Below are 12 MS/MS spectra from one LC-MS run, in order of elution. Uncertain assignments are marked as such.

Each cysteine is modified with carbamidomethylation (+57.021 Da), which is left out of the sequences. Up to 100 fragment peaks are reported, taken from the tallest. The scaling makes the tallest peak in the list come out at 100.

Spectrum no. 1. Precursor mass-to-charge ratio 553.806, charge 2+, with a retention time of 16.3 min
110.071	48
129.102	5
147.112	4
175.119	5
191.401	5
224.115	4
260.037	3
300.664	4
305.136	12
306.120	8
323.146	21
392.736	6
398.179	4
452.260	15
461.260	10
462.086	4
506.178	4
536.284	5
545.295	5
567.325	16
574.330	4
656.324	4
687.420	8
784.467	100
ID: no confident match
Measured neutral mass: 1105.597 Da

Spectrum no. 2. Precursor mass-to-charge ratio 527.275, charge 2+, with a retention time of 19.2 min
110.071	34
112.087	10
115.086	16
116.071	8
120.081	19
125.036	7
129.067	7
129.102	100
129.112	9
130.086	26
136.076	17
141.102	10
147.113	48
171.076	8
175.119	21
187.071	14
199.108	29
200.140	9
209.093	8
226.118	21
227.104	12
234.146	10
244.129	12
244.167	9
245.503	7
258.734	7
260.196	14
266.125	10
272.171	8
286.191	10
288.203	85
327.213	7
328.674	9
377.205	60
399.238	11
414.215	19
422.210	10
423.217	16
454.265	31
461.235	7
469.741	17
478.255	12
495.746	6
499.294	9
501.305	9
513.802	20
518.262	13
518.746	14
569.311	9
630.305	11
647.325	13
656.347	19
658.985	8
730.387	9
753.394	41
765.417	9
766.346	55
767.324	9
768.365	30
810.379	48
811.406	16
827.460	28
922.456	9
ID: no peptide assigned
Measured neutral mass: 1052.535 Da

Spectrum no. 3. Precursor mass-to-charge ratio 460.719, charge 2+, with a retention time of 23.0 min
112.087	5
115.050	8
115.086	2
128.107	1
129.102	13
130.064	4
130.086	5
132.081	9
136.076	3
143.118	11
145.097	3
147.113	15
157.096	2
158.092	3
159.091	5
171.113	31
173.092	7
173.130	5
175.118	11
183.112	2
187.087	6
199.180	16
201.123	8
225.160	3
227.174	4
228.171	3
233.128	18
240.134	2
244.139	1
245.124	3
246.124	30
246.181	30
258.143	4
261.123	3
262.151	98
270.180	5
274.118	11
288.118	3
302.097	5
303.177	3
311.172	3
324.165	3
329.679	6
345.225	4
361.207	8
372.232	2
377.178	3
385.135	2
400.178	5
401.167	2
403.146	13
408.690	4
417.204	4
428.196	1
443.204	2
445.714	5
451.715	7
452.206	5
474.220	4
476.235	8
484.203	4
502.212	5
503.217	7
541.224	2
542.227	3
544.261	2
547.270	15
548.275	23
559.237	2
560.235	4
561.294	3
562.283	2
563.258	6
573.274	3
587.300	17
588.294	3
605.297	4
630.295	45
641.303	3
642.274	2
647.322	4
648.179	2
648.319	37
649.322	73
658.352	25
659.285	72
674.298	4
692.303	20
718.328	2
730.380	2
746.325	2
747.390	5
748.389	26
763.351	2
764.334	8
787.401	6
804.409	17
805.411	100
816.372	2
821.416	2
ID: unassigned
Measured neutral mass: 919.423 Da
Part of the spectrum fits: LGVTADDVK, 2+, precursor 459.25. Ions: y1 147.113, b2 171.113, y2 246.181, b3 270.180, y3 361.207, y4 476.235, y5 547.270, y6 648.319, y7 747.390, y8 804.409

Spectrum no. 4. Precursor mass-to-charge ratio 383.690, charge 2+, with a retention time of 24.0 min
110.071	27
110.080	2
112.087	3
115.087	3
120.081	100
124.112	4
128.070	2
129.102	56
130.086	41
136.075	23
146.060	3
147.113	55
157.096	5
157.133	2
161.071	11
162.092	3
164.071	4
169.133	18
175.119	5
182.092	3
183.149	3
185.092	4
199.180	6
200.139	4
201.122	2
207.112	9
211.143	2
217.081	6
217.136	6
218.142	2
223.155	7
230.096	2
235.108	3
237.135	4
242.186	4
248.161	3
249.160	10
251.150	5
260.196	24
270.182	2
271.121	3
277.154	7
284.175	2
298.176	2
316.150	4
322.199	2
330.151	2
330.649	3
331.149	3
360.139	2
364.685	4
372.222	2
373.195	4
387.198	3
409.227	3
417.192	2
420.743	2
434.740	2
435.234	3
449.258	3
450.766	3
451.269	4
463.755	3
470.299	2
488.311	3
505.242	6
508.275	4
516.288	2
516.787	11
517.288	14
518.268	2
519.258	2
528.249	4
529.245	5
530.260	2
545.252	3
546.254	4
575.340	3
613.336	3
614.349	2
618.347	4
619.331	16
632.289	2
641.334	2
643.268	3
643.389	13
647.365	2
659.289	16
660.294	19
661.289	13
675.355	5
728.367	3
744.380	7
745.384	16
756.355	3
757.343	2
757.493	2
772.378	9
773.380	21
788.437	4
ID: no reliable match
Measured neutral mass: 765.365 Da

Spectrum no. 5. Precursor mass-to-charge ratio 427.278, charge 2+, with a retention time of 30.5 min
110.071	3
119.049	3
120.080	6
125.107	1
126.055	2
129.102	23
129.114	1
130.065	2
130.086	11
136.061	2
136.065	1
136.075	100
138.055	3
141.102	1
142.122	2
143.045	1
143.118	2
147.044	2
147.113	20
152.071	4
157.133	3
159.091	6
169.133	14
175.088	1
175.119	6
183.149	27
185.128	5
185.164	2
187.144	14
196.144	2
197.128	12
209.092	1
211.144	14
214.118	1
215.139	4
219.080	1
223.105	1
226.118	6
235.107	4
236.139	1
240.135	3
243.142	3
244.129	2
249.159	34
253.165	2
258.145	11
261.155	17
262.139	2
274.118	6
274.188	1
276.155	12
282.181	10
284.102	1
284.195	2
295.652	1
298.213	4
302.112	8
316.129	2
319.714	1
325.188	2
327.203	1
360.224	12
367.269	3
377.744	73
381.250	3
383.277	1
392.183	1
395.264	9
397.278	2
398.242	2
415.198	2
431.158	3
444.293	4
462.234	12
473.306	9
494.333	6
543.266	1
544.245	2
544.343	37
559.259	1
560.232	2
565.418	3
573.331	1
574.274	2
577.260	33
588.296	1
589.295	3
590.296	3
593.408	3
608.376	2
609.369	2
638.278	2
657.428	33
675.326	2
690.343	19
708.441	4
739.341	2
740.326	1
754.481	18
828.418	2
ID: VPLAIVNK, secure, 98%
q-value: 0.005; Measured neutral mass: 852.541 Da
Fragment matches:
129.102,y1-H2O
130.086,y1-NH3
147.113,y1
169.133,a2
197.128,b2
244.129,y2-NH3
261.155,y2
282.181,internal PLA
284.195,internal AIV
298.213,internal LAI
327.203,internal IVN
360.224,y3
377.744,y7 2+
381.250,b4
395.264,internal PLAI
397.278,internal LAIV
398.242,internal AIVN
473.306,y4
494.333,b5
544.343,y5
608.376,internal PLAIVN
657.428,y6
754.481,y7

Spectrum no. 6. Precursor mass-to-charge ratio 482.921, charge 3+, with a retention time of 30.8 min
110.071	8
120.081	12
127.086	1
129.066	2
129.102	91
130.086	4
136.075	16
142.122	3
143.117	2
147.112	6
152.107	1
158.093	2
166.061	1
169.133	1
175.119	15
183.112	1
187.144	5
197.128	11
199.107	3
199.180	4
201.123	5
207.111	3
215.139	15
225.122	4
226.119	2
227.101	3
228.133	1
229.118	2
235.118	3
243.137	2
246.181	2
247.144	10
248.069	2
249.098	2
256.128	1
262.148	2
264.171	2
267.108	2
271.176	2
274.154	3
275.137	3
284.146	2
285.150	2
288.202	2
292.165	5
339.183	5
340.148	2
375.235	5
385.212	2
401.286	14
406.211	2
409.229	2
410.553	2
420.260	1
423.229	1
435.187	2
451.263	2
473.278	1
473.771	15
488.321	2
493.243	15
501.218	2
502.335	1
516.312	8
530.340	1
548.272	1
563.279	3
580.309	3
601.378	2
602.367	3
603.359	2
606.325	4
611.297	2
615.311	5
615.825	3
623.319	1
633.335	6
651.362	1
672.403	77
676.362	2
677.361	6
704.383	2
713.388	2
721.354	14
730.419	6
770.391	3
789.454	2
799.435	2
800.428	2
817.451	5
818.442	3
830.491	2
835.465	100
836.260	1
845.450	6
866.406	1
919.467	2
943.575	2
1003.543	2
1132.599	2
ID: not identified
Measured neutral mass: 1445.741 Da

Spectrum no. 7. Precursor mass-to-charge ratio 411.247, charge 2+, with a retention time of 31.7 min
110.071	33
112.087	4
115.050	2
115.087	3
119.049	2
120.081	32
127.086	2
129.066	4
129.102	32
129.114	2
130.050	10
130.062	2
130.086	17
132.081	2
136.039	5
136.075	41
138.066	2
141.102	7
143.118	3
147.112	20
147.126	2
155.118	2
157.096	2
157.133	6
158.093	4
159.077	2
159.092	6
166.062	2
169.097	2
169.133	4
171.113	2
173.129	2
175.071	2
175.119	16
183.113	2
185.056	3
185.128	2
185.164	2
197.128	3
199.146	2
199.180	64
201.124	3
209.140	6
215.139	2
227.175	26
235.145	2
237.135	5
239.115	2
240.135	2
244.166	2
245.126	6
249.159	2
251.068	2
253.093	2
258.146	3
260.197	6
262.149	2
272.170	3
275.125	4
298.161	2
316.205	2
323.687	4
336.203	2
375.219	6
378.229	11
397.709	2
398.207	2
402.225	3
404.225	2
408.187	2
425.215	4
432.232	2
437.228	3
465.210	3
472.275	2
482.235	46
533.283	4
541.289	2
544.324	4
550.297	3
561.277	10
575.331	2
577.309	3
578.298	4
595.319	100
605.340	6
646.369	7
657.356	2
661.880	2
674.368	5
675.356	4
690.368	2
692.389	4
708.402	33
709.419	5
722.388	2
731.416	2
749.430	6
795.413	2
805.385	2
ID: ILIGYSR, probable, 95%
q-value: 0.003; Measured neutral mass: 820.479 Da
Fragment matches:
112.087,immonium R-NH3
129.114,immonium R
136.075,immonium Y
143.118,internal IG-CO
158.093,y1-NH3
171.113,internal IG
175.119,y1
199.180,a2
227.175,b2
245.126,y2-NH3
262.149,y2
298.161,y5 2+
408.187,y3-NH3
425.215,y3
465.210,y4-NH3
482.235,y4
577.309,y5-H2O
578.298,y5-NH3
595.319,y5
708.402,y6

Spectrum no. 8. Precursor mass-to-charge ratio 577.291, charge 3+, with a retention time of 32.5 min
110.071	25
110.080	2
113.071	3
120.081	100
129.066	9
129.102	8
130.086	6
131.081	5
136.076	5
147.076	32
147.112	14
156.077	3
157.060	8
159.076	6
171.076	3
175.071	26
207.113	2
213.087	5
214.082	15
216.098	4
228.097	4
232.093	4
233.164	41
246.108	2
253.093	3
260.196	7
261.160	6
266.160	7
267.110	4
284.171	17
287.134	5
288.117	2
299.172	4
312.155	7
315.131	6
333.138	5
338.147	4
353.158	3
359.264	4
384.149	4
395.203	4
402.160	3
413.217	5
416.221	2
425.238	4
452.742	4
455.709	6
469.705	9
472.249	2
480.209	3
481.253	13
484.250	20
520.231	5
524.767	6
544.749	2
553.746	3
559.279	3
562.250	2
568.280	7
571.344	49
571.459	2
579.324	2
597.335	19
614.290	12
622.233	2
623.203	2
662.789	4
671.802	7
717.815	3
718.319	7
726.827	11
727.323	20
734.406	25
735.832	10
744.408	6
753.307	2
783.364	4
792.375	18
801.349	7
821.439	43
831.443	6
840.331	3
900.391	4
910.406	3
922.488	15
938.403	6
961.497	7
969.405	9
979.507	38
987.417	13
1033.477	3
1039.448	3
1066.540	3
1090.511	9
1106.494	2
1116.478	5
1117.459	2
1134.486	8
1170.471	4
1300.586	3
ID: none found
Measured neutral mass: 1728.851 Da
Part of the spectrum fits: SSGTSYPDVLK, 2+, precursor 577.29. Ions: y1 147.112, b2 175.071, b3 232.093, y2 260.196, b4 333.138, y3 359.264, y5 571.344, y6 734.406, y7 821.439, y8 922.488, y9 979.507, y10 1066.540

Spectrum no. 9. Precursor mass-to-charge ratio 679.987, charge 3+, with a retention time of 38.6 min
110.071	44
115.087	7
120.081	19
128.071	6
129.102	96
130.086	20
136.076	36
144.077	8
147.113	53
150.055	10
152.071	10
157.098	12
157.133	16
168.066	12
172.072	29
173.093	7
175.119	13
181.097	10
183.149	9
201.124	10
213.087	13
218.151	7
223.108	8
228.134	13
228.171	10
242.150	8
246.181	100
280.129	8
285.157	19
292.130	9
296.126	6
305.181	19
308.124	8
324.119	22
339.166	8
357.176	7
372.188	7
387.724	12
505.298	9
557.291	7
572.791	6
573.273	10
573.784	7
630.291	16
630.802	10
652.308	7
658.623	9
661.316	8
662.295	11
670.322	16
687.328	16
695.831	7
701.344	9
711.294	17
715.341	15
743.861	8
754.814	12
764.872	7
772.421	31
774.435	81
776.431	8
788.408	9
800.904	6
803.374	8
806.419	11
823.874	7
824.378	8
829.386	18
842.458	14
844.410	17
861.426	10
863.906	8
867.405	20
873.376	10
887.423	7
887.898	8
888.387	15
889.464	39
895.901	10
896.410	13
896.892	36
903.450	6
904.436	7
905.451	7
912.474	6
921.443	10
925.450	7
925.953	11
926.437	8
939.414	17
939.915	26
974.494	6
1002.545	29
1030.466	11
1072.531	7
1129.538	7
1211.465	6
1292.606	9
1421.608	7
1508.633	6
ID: no peptide assigned
Measured neutral mass: 2036.939 Da

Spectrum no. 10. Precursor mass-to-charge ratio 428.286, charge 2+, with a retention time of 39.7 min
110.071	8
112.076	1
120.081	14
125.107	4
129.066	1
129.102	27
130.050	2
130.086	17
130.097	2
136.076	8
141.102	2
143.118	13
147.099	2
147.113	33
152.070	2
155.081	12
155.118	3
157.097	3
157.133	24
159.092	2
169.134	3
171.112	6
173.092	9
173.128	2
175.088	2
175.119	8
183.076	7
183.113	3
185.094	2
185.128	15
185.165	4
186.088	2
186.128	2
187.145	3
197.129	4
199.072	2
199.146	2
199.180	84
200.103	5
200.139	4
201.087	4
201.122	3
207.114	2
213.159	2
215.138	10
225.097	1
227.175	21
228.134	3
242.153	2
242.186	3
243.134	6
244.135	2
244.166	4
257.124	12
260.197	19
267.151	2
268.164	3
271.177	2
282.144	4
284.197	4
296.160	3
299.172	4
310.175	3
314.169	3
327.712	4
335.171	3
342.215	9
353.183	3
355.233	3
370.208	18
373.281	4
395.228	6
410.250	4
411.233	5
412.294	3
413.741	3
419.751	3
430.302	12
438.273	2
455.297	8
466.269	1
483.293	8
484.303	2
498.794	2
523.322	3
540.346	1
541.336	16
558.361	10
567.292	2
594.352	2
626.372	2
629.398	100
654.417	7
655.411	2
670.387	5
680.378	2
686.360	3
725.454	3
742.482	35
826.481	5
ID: LLAQGLIK, probable, 90%
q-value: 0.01; Measured neutral mass: 854.557 Da
Fragment matches:
129.102,y1-H2O
130.086,y1-NH3
143.118,internal GL-CO
147.113,y1
157.133,internal LA-CO
171.112,internal GL
185.128,internal LA
186.088,internal QG
199.180,a2
200.103,internal AQ
227.175,b2
242.186,y2-H2O
257.124,internal AQG
260.197,y2
284.197,internal GLI
299.172,internal QGL
370.208,internal LAQG
373.281,y3
412.294,y4-H2O
430.302,y4
455.297,a5
466.269,b5-NH3
483.293,b5
541.336,y5-NH3
558.361,y5
629.398,y6
725.454,y7-NH3
742.482,y7

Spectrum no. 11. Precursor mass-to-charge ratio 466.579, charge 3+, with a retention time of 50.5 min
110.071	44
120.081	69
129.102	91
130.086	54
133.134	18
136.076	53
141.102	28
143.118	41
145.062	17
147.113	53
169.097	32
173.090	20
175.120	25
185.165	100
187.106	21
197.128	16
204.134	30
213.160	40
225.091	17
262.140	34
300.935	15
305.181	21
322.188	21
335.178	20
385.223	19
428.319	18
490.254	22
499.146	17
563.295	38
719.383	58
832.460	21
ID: no peptide assigned
Measured neutral mass: 1396.715 Da

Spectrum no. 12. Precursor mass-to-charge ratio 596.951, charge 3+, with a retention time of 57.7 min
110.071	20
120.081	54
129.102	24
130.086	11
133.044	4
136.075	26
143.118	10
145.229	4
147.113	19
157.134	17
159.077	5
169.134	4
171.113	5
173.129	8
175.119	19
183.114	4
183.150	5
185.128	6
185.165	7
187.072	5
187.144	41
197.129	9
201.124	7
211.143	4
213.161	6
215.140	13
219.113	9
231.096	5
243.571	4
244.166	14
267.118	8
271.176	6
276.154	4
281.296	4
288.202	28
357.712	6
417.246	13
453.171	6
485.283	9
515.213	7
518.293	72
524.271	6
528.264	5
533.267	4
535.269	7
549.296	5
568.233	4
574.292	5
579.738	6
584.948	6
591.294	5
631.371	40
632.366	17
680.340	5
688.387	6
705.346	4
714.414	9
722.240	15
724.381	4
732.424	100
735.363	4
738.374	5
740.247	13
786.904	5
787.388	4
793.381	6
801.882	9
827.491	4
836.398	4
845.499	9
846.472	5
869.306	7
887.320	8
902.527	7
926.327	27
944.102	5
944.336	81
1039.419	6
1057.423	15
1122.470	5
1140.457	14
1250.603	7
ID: no peptide assigned
Measured neutral mass: 1787.831 Da

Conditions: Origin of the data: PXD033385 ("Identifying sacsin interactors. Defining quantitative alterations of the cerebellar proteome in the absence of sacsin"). The study covers Homo sapiens and Mus musculus. The study asks what sacsin, the protein lost in the neurodegenerative ataxia ARSACS, does in neurons. Endogenous sacsin was immunoprecipitated from SH-SY5Y cells differentiated into neurons, with SACS knockout cells as the negative control, to find its interactors. Label-free proteomics compared cerebella of 5-month-old Sacs knockout and wild-type mice (3 each, each injected twice). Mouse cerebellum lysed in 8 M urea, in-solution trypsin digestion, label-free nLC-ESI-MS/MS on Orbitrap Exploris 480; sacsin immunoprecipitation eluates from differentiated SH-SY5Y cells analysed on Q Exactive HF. Sample conditions: strain: C57BL/6; material: cerebellum; genotype: wild type; extract: whole tissue lysate (8 M urea); method: Orbitrap Exploris 480. Enzyme used for proteolysis: trypsin. Note that fragmentation was by HCD.